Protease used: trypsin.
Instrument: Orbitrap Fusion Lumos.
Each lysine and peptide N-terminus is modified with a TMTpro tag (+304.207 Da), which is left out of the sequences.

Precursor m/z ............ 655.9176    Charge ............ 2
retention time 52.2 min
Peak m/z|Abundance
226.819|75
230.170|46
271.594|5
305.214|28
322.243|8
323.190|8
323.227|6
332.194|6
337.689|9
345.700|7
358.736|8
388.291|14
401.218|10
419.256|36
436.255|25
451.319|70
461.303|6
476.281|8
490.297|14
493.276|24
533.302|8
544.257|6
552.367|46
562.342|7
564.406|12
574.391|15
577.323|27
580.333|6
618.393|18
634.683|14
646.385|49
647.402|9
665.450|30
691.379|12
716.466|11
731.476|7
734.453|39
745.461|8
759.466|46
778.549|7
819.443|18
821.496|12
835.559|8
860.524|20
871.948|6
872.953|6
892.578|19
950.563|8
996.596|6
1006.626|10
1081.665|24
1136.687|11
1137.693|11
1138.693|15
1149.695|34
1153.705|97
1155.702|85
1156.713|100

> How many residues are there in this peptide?
The peptide is 7 residues long.

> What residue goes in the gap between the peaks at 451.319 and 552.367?
The residue mass of threonine (T) is 101.048, which matches the gap of 101.048.

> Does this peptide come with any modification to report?
No reportable modification.

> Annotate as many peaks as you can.
451.32 y1 +K
552.37 y2 +T
665.45 y3 +I
778.55 y4 +L
835.56 y5 +G
892.58 y6 +G
419.26 b1 +N
476.28 b2 +G
533.30 b3 +G
646.39 b4 +L
759.47 b5 +I
860.52 b6 +T
618.39 a4
731.48 a5
647.40 parent-NH3 2+
305.21 whole tag

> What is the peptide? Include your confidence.
NGGLITK
Confidence in the match: 0.99

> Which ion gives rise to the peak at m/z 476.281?
m/z: 476.281 | Ion: b2 | Description: the first 2 residues (NG), charge 1+